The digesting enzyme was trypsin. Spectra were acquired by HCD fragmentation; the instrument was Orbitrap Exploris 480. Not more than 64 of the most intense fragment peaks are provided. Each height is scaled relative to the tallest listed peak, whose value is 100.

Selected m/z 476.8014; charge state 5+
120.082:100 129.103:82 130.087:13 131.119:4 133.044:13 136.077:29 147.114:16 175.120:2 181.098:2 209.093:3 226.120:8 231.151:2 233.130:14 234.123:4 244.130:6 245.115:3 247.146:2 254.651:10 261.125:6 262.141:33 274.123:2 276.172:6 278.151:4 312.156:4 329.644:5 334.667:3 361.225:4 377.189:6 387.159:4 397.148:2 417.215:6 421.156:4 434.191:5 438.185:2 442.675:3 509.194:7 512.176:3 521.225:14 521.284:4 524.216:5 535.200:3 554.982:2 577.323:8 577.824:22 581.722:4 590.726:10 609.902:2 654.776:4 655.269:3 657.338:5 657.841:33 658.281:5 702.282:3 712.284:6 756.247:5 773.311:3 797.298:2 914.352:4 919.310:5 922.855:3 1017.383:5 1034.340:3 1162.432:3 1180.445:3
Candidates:
1) FKPYC(cam)NFDKYDEDHSGDDK (prob. 99%)
Mods: carbamidomethylation on C5
Theoretical neutral mass: 2378.9750 Da
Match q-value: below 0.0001
Assigned peaks: 120.082 = F immonium; 129.103 = y1-18; 130.087 = y1-17; 133.044 = C(cam) immonium; 136.077 = Y immonium; 147.114 = y1; 233.130 = internal-PY-28; 244.130 = y2-18; 245.115 = y2-17; 261.125 = internal-PY; 262.141 = y2; 276.172 = b2; 329.644 = y6^2; 387.159 = y7^2; 397.148 = internal-DHSG; 421.156 = internal-PYC(cam); 434.191 = y4; 442.675 = y8-18^2; 509.194 = y9^2; 521.225 = y5; 524.216 = y13^3; 535.200 = internal-PYC(cam)N; 581.722 = y10-18^2; 590.726 = y10^2; 654.776 = y11^2; 658.281 = y6; 702.282 = y17^3; 712.284 = y12^2; 773.311 = y7; 797.298 = internal-PYC(cam)NFD; 914.352 = y15-17^2; 922.855 = y15^2; 1017.383 = y9; 1162.432 = y10-18; 1180.445 = y10